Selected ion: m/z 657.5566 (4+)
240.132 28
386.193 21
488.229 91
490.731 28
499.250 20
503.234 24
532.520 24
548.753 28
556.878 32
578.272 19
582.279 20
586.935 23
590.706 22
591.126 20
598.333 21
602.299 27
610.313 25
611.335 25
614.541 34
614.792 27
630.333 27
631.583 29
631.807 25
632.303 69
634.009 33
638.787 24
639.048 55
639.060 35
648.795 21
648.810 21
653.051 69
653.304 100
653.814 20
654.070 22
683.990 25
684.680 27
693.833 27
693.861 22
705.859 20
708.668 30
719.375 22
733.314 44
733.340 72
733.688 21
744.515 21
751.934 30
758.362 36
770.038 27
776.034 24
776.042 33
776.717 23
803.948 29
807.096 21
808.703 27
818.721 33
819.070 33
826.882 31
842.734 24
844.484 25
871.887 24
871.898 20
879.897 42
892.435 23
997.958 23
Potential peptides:
- [Acetyl]-MEKFYKENEGKPENKGRAEDEG - 90%
Calculated monoisotopic mass: 2626.1969 Da
Error: +0.1 ppm
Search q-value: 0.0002
Source protein: Transcription elongation factor A protein-like 5 (Tceal5, Q8CCT4)
Stretches of unproven order: E2-F4, Y5-K6, E7-N8, G10-E13, N14-K15, G16-E19, D20-G22
Ion assignments: 488.229 is y9++ | 490.731 is b7-H2O++ | 578.272 is b4 | 586.935 is y16+++ | 632.303 is b15+++ | 653.051 is precursor-H2O++++ | 653.304 is precursor-NH3++++ | 683.990 is y18+++ | 693.833 is y13++ | 733.314 is y7 | 758.362 is y14++ | 770.038 is b19+++ | 818.721 is y21+++ | 826.882 is b13++ | 879.897 is y16++

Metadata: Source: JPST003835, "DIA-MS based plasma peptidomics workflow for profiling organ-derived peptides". The sample derives from Mus musculus. The study builds a DIA-MS peptidomics workflow for mouse plasma, using organ-derived peptides to make empirical spectral libraries. Peptide extracts from plasma and eleven organs were acquired by DDA and DIA, used to build libraries, and then applied to plasma DIA data. Conditions of this sample: material: cerebellum; extract: endogenous peptide extract. Undigested sample; no protease applied. The peptides were measured on timsTOF HT.